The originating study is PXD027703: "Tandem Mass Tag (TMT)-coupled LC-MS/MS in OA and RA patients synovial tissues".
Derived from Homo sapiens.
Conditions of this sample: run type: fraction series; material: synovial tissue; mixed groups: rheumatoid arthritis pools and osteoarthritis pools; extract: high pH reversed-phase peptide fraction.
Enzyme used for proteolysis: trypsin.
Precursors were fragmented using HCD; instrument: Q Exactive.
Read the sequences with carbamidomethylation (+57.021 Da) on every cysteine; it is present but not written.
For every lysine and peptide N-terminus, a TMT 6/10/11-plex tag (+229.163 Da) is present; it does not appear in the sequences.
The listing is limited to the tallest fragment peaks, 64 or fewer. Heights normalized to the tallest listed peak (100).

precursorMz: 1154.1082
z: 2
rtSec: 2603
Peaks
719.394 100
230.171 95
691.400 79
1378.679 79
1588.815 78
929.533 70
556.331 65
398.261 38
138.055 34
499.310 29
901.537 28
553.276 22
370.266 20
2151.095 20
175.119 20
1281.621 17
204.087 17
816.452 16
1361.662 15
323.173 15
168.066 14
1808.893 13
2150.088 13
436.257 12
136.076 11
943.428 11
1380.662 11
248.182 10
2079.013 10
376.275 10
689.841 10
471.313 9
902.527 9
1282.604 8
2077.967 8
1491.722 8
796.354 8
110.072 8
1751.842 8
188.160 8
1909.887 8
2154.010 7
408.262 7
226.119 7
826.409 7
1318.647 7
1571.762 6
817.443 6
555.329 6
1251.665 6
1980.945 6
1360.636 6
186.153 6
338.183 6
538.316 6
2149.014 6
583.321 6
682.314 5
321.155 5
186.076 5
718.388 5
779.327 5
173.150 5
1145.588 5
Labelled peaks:
136.076 → imm(Y)
175.119 → y1
226.119 → internal PQ
230.171 → cleaved tag
321.155 → y2-NH3
323.173 → internal PPQ
338.183 → y2
370.266 → a2
398.261 → b2
436.257 → internal LPPQ
471.313 → a3
499.310 → b3
538.316 → b4-H2O
553.276 → y4
556.331 → b4
583.321 → internal PPQIF
682.314 → y5
689.841 → y11++
691.400 → a5
719.394 → b5
779.327 → y6-NH3
796.354 → y6
816.452 → b6
901.537 → a7
929.533 → b7
943.428 → y7
1145.588 → precursor-NH3++
1281.621 → y10
1361.662 → y11-NH3
1378.679 → y11
1588.815 → y13
1808.893 → y15
Potential peptides:
- PATGYPLPPQIFNESQYR	confident, 99%
Modified residues: only the fixed ones | Elemental formula: C104[13C]4H160N25[15N]O30 | Calculated monoisotopic mass: 2306.1898 Da | Bonds covered: 13 of 17 | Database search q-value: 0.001 | Source protein: Adapter SH3BGRL (SH3BGRL, O75368) | Location: 59-76 | Measured neutral mass: 2306.202 Da | Order not shown by the fragments: P1-A2, P9-I11, S15-Q16